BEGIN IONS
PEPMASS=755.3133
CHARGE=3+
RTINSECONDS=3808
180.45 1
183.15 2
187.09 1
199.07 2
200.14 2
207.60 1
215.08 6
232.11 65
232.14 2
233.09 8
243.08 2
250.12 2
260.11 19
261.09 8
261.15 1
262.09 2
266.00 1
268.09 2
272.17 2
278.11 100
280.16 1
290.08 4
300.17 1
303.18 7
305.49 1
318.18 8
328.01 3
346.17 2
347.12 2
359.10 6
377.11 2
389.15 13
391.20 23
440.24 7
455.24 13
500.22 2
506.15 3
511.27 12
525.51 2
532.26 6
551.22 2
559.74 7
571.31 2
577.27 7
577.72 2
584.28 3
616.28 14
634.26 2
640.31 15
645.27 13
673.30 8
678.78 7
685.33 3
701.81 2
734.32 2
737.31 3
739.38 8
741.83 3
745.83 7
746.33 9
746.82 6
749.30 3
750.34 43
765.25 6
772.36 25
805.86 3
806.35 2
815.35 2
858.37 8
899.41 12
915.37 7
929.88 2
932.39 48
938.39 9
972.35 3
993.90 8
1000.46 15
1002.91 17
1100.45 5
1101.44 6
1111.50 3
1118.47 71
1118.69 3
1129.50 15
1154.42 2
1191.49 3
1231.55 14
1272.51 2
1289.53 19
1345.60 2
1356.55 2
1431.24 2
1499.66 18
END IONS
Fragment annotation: 303.18 = y2 +QR | 440.24 = y3 +H | 511.27 = y4 +A | 640.31 = y5 +E | 739.38 = y6 +V | 899.41 = y7 +C(cam) | 1000.46 = y8 +T | 1129.50 = y9 +E | 1289.53 = y10 +C(cam) | 645.27 = y10(2+) | 701.81 = y11(2+) +L | 1499.66 = y12 +P | 750.34 = y12(2+) | 858.37 = y14(2+) +SE | 938.39 = y15(2+) +C(cam) | 1002.91 = y16(2+) +E | 260.11 = b2 +C(cam)V | 389.15 = b3 +E | 765.25 = b6 +C(cam)SE | 1111.50 = y9-H2O | 1272.51 = y10-NH3 | 741.83 = y12-NH3(2+) | 805.86 = y13-H2O(2+) | 806.35 = y13-NH3(2+) | 929.88 = y15-NH3(2+) | 993.90 = y16-H2O(2+) | 232.11 = a2 | 749.30 = precursor-H2O(3+) | 262.09 = int TC(cam) | 290.08 = int EC(cam) | 359.10 = int EC(cam)S-H2O | 377.11 = int EC(cam)S | 500.22 = int EPLC(cam) | 506.15 = int EC(cam)SE
Proposed peptide: C(cam)VEC(cam)SEPLC(cam)ETC(cam)VEAHQR
How sure: 99%
Modified residues: carbamidomethylation on C1, carbamidomethylation on C4, carbamidomethylation on C9 and carbamidomethylation on C12 | Formula: C88H142N28O34S4 | Precursor error: +2.4 ppm | Backbone bonds with an ion: 14 of 17 | From protein: Transcription intermediary factor 1-beta (TRIM28, Q13263) | Protein positions: 166-183 | Observed mass: 2262.918 Da | Residues whose order the peaks leave open: C1-V2, S5-E6, Q17-R18
Further peaks fit a co-eluting peptide: YNIWC(cam)STEHGNK, 2+, precursor 754.83. Ions: 261.15 = y2 | 278.11 = b2 | 318.18 = y3 | 391.20 = b3 | 455.24 = y4 | 577.27 = b4 | 584.28 = y5 | 772.36 = y7 | 932.39 = y8 | 1118.47 = y9 | 1191.49 = b9 | 1231.55 = y10 | 1345.60 = y11

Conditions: The sample was sourced from Homo sapiens. Peptide fragmentation: HCD.